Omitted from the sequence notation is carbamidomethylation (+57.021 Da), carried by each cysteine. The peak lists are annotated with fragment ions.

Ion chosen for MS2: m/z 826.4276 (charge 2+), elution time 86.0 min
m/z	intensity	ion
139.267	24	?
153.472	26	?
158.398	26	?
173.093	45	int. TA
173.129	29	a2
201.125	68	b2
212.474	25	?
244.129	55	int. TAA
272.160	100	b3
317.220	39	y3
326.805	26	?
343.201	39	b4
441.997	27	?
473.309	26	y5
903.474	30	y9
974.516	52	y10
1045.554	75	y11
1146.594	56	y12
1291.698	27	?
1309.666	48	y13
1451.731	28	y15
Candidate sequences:
#1 SLAAYTAACQAAGVAVK	99%
Formula: C71H118N20O23S; Calculated mass: 1650.8399 Da; Mass error: +0.4 ppm; Share of listed intensity explained: 79%; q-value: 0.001; Taxon: Homo sapiens; Observed mass: 1650.841 Da

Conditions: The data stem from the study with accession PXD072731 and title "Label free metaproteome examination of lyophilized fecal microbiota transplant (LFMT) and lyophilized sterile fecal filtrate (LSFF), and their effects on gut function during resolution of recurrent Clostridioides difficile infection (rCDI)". The sample comes from Homo sapiens. For digestion, trypsin was used. Which instrument and fragmentation? Orbitrap Exploris 480 and HCD.